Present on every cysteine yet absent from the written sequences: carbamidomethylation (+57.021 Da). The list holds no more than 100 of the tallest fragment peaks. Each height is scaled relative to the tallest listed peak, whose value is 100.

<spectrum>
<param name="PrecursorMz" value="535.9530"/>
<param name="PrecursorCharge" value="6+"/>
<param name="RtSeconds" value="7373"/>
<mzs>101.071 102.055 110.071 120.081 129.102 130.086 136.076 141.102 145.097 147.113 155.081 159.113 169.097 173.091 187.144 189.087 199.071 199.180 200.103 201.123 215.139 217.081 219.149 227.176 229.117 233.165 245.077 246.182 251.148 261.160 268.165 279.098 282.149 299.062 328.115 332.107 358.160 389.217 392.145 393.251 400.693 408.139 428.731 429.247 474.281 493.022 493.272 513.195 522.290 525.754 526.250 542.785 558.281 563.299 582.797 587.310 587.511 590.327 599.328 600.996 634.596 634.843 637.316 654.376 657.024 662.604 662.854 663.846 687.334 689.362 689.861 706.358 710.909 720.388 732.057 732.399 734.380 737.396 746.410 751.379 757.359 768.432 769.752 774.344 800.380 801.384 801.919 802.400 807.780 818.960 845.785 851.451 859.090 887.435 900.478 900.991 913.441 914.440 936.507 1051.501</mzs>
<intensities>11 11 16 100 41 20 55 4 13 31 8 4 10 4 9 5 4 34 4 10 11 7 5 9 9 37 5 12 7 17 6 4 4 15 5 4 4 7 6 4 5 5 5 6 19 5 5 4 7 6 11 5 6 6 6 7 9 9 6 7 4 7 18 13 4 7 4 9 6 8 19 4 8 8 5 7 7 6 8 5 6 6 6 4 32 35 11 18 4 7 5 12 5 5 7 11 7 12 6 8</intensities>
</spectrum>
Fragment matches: 147.113 = y1 +K; 246.182 = y2 +V; 590.327 = y10(2+); 654.376 = y11(2+) +K; 710.909 = y12(2+) +L; 474.281 = y12(3+); 768.432 = y13(2+) +D; 818.960 = y14(2+) +T; 900.478 = y15(2+) +Y; 689.362 = y17(3+) +EH; 732.057 = y18(3+) +K; 769.752 = y19(3+) +L; 845.785 = y21(3+) +DL; 261.160 = b2 +FL; 389.217 = b3 +Q; 706.358 = b12(2+); 129.102 = y1-H2O; 130.086 = y1-NH3; 233.165 = a2; 332.107 = internal SED; 358.160 = internal EDL; 101.071 = immonium Q; 102.055 = immonium E; 110.071 = immonium H; 120.081 = immonium F; 136.076 = immonium Y
Match: FLQASEDLLKEHYTDLKDRPFFTGLVK, confident, 99%
PTMs: none; Error: -0.5 ppm; Matched intensity: 43%; Bond coverage: 14 of 26; Neutral mass: 3209.674 Da

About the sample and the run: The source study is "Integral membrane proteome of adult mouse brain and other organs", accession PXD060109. The sample comes from Mus musculus. Recorded for this sample: genotype: wild type; material: lung; extract: integral membrane fraction (carbonate-extracted); time: adult. The peptides come from proteins digested with trypsin.